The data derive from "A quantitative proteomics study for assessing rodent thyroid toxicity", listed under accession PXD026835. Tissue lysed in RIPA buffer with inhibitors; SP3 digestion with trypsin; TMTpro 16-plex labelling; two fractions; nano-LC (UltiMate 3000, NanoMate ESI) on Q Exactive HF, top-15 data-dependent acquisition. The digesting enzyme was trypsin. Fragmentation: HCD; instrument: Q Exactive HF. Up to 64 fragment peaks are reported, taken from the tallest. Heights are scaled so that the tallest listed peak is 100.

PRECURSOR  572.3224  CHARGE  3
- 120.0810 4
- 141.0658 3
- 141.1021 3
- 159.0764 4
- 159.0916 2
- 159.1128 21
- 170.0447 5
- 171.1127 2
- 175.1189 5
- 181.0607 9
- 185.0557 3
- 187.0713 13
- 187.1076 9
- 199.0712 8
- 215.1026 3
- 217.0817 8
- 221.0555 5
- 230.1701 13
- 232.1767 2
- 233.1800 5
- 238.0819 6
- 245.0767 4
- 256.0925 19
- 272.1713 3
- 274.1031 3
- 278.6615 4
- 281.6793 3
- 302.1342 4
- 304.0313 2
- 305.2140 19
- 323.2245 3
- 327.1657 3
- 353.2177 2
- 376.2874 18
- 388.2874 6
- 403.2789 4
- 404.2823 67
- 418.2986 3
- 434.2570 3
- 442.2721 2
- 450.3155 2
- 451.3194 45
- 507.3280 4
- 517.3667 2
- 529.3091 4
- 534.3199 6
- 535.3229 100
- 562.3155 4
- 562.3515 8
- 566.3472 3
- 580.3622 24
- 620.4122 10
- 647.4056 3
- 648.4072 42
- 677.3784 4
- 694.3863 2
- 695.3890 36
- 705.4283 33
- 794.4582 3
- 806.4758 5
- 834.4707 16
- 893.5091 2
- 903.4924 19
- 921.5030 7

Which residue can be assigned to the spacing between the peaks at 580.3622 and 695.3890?
The interval measures 115.0268 and matches aspartate (D), residue mass 115.0269.

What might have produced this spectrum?
[+304.2071]-VMIGESVDEK[+304.2071]
Est. probability: 99%
Next best: n/a

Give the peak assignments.
| m/z | ion |
|---|---|
| 535.3229 | b2 |
| 404.2823 | b1 |
| 451.3194 | y1 |
| 648.4072 | b3 |
| 695.3890 | y3 |
| 705.4283 | b4 |
| 580.3622 | y2 |
| 159.1128 | internal-SV-CO |
| 305.2140 | intact tag |
| 256.0925 | internal-GES-H2O |
| 903.4924 | b6-H2O |
| 376.2874 | a1 |
| 834.4707 | b5 |
| 187.0713 | internal-GE |
| 620.4122 | a3 |
| 187.1076 | internal-SV |
| 199.0712 | internal-ES-H2O |
| 217.0817 | internal-ES |
| 562.3515 | y2-H2O |
| 921.5030 | b6 |
| 806.4758 | a5 |
| 507.3280 | a2 |
| 677.3784 | y3-H2O |
| 245.0767 | internal-DE |
| 159.0764 | internal-GE-CO |
| 302.1342 | internal-SVD |
| 281.6793 | y2-H2O++ |
| 215.1026 | internal-VD |
| 274.1031 | internal-GES |
| 794.4582 | y4 |
| 171.1127 | internal-IG |
| 893.5091 | a6 |

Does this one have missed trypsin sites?
Count: 0.

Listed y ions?
y1, y2, y3 and y4.

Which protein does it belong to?
Carbamoyl-phosphate synthase [ammonia], mitochondrial (Cps1, P07756), residues 1282 to 1291.

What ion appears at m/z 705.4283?
It is b4 at m/z 705.4283: the first 4 residues (VMIG), charge 1+.